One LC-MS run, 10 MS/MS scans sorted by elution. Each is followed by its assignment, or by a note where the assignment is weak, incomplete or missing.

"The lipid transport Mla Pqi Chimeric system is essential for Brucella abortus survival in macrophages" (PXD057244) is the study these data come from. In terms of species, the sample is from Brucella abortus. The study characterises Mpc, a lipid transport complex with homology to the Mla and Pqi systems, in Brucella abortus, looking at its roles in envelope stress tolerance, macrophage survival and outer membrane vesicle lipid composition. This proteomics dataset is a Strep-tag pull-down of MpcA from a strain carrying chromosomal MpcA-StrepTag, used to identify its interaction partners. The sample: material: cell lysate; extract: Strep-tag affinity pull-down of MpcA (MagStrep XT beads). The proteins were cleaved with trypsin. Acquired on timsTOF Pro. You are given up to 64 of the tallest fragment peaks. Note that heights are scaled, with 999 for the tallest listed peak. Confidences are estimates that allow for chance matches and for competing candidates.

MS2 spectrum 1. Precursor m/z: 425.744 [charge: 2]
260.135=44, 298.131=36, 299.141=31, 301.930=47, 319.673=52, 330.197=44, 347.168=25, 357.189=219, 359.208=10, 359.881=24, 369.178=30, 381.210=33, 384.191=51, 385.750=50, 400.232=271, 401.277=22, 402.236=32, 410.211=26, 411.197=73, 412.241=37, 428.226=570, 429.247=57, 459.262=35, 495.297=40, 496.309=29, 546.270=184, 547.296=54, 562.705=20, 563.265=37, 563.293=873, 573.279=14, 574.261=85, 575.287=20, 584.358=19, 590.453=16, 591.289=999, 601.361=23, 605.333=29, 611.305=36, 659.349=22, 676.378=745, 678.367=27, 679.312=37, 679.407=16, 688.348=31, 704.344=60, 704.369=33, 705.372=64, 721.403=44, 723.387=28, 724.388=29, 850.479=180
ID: none found
Precursor neutral mass: 849.473 Da

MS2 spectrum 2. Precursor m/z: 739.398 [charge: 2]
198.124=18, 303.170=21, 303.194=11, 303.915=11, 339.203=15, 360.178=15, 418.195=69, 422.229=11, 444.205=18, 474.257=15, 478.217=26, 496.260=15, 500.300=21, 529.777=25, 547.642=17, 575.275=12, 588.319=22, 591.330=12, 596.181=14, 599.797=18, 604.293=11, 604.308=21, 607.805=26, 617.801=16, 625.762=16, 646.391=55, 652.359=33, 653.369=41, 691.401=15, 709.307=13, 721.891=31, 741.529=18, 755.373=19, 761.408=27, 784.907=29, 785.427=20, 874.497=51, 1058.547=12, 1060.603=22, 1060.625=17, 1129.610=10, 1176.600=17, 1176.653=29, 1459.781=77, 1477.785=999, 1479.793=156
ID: no reliable match
Precursor neutral mass: 1476.781 Da

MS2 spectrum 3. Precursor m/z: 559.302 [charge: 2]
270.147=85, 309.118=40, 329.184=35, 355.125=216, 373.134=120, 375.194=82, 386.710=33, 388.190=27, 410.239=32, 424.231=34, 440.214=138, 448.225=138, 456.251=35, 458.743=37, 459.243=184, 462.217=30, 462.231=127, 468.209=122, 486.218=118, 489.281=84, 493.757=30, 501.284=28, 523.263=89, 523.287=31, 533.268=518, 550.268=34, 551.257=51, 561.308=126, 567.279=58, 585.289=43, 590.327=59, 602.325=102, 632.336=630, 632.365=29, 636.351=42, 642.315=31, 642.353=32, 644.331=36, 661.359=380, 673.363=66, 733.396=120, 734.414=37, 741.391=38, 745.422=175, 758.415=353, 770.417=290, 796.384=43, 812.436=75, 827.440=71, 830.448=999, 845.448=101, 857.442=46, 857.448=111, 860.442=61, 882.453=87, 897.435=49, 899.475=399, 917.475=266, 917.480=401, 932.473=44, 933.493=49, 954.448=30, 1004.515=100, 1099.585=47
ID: unidentified
Precursor neutral mass: 1116.589 Da
Several fragments fit a peptide of similar m/z: EAGDIVASAER (2+), giving b4 373.13, y4 462.23, b5 486.22, y5 533.27, b6 585.29, y6 632.34, y7 745.42, y8 860.44

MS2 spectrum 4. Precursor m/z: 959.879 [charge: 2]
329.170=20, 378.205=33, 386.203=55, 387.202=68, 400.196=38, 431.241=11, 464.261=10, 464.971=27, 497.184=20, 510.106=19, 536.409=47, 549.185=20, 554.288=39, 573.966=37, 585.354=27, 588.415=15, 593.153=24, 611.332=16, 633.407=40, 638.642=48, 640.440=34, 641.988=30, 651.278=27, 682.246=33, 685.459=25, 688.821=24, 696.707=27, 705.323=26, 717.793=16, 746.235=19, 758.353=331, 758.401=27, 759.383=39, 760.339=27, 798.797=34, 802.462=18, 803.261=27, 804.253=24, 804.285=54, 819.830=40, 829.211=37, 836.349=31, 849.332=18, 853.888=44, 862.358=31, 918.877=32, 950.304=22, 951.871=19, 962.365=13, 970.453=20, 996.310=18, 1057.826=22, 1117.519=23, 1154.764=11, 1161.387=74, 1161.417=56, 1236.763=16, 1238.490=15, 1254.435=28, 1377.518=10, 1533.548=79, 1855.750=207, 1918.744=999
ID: unknown
Precursor neutral mass: 1917.743 Da

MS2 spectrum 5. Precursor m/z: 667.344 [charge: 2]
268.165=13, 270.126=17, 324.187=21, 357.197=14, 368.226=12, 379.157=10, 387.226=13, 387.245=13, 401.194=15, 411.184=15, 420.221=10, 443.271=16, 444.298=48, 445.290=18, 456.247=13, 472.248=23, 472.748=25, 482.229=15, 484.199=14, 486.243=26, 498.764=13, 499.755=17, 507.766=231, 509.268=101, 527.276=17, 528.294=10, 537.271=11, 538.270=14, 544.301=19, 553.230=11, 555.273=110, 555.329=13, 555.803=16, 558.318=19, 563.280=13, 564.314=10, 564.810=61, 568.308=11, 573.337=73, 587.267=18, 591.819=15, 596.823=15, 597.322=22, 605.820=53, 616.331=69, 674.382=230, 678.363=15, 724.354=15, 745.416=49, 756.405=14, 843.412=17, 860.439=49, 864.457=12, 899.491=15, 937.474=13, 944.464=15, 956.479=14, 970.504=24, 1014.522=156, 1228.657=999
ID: no reliable match
Precursor neutral mass: 1332.673 Da

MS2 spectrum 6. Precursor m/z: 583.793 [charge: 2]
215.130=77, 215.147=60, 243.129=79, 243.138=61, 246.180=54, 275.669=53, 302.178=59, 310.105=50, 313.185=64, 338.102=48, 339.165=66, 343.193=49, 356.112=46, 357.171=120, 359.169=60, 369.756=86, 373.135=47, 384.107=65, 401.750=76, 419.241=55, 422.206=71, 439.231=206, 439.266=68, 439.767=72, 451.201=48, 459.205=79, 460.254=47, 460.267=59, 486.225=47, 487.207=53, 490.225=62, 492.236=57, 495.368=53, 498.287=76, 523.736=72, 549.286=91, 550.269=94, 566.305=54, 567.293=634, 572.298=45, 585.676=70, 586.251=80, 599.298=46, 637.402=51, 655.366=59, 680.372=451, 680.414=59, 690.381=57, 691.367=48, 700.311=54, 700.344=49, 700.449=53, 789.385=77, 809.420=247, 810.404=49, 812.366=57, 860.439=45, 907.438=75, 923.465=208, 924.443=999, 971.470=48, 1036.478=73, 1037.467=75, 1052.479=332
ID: no confident match
Precursor neutral mass: 1165.571 Da

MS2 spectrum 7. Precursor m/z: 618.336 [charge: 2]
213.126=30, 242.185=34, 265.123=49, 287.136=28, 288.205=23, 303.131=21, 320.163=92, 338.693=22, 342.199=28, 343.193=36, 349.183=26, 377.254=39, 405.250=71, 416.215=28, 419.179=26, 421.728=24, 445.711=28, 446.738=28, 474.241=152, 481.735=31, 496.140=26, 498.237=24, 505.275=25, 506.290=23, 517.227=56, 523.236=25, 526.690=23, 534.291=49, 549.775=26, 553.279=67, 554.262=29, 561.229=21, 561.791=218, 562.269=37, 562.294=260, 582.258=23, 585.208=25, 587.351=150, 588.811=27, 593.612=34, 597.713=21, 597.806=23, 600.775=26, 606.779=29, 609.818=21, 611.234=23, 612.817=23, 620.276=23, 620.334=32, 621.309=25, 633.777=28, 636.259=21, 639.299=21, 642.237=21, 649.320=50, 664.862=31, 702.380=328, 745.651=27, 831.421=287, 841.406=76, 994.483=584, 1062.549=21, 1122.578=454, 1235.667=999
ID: unidentified
Precursor neutral mass: 1234.657 Da

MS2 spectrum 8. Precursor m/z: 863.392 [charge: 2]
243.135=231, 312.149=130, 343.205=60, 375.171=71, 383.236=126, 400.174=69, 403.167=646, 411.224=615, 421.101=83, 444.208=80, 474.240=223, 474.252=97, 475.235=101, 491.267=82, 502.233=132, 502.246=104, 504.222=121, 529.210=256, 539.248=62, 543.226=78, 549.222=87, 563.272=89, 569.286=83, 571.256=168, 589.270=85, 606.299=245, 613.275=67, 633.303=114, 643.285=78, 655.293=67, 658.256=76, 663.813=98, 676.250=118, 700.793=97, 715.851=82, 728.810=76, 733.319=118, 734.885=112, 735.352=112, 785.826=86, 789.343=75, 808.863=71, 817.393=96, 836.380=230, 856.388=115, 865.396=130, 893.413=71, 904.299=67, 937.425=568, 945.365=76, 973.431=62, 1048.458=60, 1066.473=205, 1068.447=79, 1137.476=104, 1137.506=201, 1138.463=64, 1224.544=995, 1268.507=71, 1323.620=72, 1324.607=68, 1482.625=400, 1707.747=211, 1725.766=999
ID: no peptide assigned
Precursor neutral mass: 1724.769 Da

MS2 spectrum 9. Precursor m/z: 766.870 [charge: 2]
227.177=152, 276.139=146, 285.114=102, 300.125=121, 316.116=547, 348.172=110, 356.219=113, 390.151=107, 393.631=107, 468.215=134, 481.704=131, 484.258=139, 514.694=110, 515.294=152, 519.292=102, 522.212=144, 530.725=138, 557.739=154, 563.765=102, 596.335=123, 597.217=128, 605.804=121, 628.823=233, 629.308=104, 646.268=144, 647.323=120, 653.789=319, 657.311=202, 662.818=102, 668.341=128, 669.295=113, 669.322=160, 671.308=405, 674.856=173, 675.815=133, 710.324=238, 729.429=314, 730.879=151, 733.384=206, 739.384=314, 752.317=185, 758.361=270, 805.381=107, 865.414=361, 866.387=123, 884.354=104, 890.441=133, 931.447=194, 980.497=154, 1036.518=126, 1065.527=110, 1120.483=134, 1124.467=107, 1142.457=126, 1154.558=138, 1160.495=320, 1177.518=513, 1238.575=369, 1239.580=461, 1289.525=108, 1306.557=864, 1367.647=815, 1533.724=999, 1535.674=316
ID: not identified
Precursor neutral mass: 1531.725 Da

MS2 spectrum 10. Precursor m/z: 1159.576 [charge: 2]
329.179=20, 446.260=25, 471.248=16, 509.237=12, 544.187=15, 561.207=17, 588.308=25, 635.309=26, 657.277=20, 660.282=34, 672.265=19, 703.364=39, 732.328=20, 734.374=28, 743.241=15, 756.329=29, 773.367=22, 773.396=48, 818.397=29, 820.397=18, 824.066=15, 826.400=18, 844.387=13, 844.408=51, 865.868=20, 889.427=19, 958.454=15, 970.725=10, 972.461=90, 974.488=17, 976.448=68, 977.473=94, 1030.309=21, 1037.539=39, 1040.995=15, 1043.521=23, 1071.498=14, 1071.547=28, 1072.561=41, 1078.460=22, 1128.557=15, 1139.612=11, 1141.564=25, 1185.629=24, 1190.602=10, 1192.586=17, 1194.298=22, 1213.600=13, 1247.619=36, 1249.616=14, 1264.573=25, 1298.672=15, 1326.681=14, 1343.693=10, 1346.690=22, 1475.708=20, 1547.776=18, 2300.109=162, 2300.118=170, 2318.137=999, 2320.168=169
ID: no reliable match
Precursor neutral mass: 2317.137 Da
Several fragments fit a peptide of similar m/z: INTSEEVAQVGTISANGEAEIGK (2+), giving y4 446.26, y7 703.36, b7 773.37, b8 844.41, b9 972.46, b11 1128.56